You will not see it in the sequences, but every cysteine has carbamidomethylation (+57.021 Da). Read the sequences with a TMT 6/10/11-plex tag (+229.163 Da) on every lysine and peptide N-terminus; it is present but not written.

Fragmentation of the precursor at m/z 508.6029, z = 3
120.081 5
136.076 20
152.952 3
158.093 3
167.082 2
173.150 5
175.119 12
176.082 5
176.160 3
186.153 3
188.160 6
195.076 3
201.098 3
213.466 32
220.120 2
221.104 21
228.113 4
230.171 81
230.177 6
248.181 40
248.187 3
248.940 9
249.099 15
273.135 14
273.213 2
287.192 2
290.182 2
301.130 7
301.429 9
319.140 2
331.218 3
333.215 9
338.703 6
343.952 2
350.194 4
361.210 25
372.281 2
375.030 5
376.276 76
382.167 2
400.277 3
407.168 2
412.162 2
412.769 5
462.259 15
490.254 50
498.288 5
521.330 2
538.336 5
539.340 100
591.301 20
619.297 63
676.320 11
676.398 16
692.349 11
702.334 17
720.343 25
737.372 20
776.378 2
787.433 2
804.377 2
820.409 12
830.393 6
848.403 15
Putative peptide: MEETQHYK (confidence 99%)
Modifications: only the fixed ones
Molecular formula: C61[13C]8H108N14[15N]2O20S
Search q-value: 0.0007
Annotation: 136.076 [Y immonium]; 230.171 [tag ion]; 273.135 [HY-CO internal]; 301.130 [HY internal]; 333.215 [a1]; 338.703 [y3^2+]; 361.210 [b1]; 376.276 [y1]; 462.259 [a2]; 490.254 [b2]; 521.330 [y2-H2O]; 539.340 [y2]; 591.301 [a3]; 619.297 [b3]; 676.398 [y3]; 692.349 [a4]; 702.334 [b4-H2O]; 720.343 [b4]; 787.433 [y4-NH3]; 820.409 [a5]; 830.393 [b5-H2O]; 848.403 [b5]

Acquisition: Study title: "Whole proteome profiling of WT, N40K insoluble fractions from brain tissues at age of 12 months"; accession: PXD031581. Derived from Mus musculus. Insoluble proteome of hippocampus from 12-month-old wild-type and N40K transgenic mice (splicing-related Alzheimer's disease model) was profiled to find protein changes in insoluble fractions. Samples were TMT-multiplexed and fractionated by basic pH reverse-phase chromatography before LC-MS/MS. Recorded for this sample: run type: fraction series; material: hippocampus; time: 12 months of age; extract: RIPA-insoluble fraction (8 M urea, 2% SDS); tmt mix: wild type and N40K transgenic; fraction: 35. Cleaved with trypsin. The spectra come from Q Exactive HF, and fragmentation was by HCD.